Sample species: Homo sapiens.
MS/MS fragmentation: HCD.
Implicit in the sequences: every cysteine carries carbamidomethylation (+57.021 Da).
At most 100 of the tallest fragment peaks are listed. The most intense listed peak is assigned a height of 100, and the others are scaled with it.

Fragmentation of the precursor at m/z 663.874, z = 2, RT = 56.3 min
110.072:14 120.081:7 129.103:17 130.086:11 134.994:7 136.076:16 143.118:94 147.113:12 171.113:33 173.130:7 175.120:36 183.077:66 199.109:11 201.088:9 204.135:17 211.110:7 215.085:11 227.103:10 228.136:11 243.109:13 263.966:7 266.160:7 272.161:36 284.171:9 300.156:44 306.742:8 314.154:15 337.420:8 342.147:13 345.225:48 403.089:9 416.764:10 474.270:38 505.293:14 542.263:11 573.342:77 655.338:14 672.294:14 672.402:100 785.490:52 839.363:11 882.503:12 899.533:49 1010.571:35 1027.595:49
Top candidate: (+42.01)-SAVQNLVVEGLR (prob. 99%)
Mods: acetylation on the N-terminus; Chemical formula: C57H99N17O19; Theoretical neutral mass: 1325.7303 Da; Matched intensity: 77%; From protein: AMSH-like protease (STAMBPL1, Q96FJ0); Taxon: Homo sapiens; Residues the ladder does not order: S1-A2, G10-L11
Fragment assignments: y_1 at 175.12 | y_3 at 345.23 | y_4 at 474.27 | y_5 at 573.34 | y_6 at 672.40 | y_7 at 785.49 | y_8 at 899.53 | y_9 at 1027.60 | b_2 at 201.09 | b_3 at 300.16 | b_5 at 542.26 | b_6 at 655.34 | y_8-NH3 at 882.50 | y_9-NH3 at 1010.57 | y_9-H2O++ at 505.29 | b_2-H2O at 183.08 | a_3 at 272.16 | int(AV-CO) at 143.12 | int(AV) at 171.11 | int(VQ) at 228.14 | int(QN) at 243.11